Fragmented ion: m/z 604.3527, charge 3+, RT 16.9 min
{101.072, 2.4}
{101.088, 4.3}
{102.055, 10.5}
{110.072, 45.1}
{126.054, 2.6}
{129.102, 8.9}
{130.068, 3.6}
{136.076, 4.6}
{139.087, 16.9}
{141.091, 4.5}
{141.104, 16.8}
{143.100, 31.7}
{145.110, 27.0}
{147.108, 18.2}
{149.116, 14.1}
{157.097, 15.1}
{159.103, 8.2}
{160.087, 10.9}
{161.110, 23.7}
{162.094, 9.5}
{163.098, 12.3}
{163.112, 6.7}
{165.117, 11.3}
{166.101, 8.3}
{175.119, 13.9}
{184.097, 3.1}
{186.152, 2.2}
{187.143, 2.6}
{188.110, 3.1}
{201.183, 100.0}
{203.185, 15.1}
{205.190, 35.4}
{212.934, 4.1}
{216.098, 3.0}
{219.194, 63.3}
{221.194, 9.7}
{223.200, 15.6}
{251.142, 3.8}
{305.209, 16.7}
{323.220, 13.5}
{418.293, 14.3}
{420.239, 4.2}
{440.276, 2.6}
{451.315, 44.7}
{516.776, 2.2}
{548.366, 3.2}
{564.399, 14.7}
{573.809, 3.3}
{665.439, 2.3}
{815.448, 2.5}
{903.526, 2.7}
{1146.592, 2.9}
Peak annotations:
- y1, 451.315
- cleaved tag, 305.209
- y2, 564.399
- b1, 418.293
- imm(E), 102.055
- b7^2+, 573.809
- b7, 1146.592
- b5, 903.526
- b4-NH3, 815.448
- y3, 665.439
- b6^2+, 516.776
Assignment: (itraq8)-LREEAENTLK(itraq8)
Estimated probability: 90%
Molecular formula: C64[13C]14H135N21[15N]2O25 | Calculated monoisotopic mass: 1810.0410 Da | Precursor error: -2.6 ppm | Intensity explained: 16% | Bond coverage: 6 of 9 | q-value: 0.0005 | Measured neutral mass: 1810.036 Da

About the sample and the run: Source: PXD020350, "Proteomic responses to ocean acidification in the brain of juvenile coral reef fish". The sample was obtained from Acanthochromis polyacanthus. Recorded for this sample: material: whole brain; time: juvenile, 5 weeks old; extract: protein, tryptic peptides, SCX fractionated; mixed channels: control and elevated CO2 (short-term, long-term, inter-generational) for sensitive and tolerant parental phenotypes. Proteins were subjected to digestion with trypsin. Acquisition instrument: Q Exactive HF.